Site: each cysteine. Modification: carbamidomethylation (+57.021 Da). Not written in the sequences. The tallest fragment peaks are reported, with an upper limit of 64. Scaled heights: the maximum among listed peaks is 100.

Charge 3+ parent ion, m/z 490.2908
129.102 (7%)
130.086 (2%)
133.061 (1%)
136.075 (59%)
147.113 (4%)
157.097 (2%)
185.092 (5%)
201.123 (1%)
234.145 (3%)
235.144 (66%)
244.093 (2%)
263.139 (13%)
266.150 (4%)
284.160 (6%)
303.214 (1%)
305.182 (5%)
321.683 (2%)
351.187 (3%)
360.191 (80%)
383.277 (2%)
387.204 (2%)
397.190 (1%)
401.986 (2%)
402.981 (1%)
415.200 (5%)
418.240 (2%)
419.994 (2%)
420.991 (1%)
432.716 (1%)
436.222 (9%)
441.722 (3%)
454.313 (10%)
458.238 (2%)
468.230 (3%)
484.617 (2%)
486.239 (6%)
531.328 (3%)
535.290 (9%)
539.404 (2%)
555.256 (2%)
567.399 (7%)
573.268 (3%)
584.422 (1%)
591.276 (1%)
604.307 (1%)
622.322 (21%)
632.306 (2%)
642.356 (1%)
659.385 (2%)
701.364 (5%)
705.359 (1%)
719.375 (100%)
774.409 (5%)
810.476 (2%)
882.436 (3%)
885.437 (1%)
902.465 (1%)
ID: RIIALQDQLDRK
Confidence: very likely, 90%
Calculated monoisotopic mass: 1467.8522 Da; Precursor mass error: -1.1 ppm; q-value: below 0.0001; Protein match: B30.2/SPRY domain-containing protein (si:ch211-14a17.10, A0A8P4GA14); Organism: Dicentrarchus labrax; Neutral mass: 1467.851 Da; Residues whose order the peaks leave open: R1-I3
What each peak is: 129.102 y1-H2O | 130.086 y1-NH3 | 147.113 y1 | 303.214 y2 | 321.683 y5-NH3++ | 383.277 b3 | 418.240 y3 | 454.313 b4 | 484.617 precursor-NH3+++ | 531.328 y4 | 535.290 y9-NH3++ | 539.404 a5 | 567.399 b5 | 642.356 y5-NH3 | 659.385 y5 | 774.409 y6 | 810.476 b7 | 885.437 y7-NH3 | 902.465 y7

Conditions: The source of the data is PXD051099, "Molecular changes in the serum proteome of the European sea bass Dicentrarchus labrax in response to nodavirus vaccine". Taxonomy: Dicentrarchus labrax. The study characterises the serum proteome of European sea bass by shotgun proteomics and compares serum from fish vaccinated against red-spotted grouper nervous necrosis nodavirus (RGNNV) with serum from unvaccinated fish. Recorded for this sample: material: blood serum. Digestion of the proteins employed trypsin. Instrument for these spectra: Orbitrap Exploris 480.